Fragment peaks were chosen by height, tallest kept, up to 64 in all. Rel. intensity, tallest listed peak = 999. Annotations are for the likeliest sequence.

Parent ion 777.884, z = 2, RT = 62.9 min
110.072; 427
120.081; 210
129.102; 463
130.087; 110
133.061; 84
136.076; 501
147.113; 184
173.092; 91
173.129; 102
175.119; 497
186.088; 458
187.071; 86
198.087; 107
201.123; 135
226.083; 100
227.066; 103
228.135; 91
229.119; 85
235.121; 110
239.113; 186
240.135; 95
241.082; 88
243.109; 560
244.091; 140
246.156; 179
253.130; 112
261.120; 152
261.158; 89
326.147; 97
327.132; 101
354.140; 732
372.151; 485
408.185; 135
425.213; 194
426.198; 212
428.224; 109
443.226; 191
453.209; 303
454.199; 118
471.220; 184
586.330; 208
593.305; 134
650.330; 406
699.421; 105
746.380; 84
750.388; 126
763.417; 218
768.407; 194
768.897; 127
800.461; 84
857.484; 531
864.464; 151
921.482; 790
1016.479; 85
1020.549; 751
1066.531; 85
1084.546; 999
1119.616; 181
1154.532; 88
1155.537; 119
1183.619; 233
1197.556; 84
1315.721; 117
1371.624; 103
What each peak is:
175.119 y1+
593.305 y5+
650.330 y6+
763.417 y7+
864.464 y8+
921.482 y9+
1084.546 y10+
1183.619 y11+
187.071 b2+
244.091 b3+
372.151 b4+
471.220 b5+
586.330 y6-CH4SO+
746.380 y7-NH3+
800.461 y8-CH4SO+
857.484 y9-CH4SO+
1020.549 y10-CH4SO+
1066.531 y10-H2O+
1119.616 y11-CH4SO+
226.083 b3-H2O+
354.140 b4-H2O+
453.209 b5-H2O+
443.226 a5+
186.088 internal GQ
228.135 internal QV
243.109 internal GGQ
136.076 imm(Y)
Candidate: EGGQVYGTLGGM[+15.9949]LTR
Certainty: 99%
Elemental formula: C65H107N19O23S; Calculated mass: 1553.7508 Da; Cleavages seen: 10 of 14; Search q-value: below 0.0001; Neutral mass: 1553.753 Da

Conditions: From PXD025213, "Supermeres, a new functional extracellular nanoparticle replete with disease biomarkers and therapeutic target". Taxonomy: Homo sapiens. Digest: trypsin. MS instrument: Q Exactive Plus | fragmentation: HCD.